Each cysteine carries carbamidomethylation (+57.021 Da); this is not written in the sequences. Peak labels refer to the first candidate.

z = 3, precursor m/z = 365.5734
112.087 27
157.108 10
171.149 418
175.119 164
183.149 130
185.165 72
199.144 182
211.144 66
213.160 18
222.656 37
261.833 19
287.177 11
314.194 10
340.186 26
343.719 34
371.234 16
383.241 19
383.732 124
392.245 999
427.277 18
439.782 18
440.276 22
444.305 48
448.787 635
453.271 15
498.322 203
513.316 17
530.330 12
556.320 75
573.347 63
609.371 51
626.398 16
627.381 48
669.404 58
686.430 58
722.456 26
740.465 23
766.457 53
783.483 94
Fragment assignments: 175.119 = y1+ +R | 444.305 = y3+ +LR | 222.656 = y3++ | 573.347 = y4+ +E | 287.177 = y4++ | 686.430 = y5+ +I | 343.719 = y5++ | 783.483 = y6+ +P | 392.245 = y6++ | 261.833 = y6+++ | 448.787 = y7++ +L | 498.322 = y8++ +V | 199.144 = b2+ +VV | 157.108 = y1-H2O+ | 314.194 = y2-NH3+ | 427.277 = y3-NH3+ | 556.320 = y4-NH3+ | 669.404 = y5-NH3+ | 766.457 = y6-NH3+ | 383.241 = y6-H2O++ | 383.732 = y6-NH3++ | 439.782 = y7-H2O++ | 440.276 = y7-NH3++ | 171.149 = a2+ | 183.149 = int. LP-CO | 185.165 = int. VL-CO | 211.144 = int. LP | 213.160 = int. VL | 340.186 = int. PIE | 453.271 = int. LPIE | 609.371 = int. PIELR | 112.087 = Imm-R-NH3
Proposed sequence: VVLPIELRR
Confidence: confident
Competing matches: n/a
PTMs: none | Molecular formula: C50H91N15O12 | Calculated monoisotopic mass: 1093.6972 Da | Cleavages seen: 7 of 8 | Species: Dehalobacter restrictus | Measured neutral mass: 1093.698 Da | Residues whose order the peaks leave open: L7-R8

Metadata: The sample comes from Dehalobacter restrictus. The peptides come from proteins digested with trypsin. MS/MS on Orbitrap Exploris 480, fragmentation by HCD.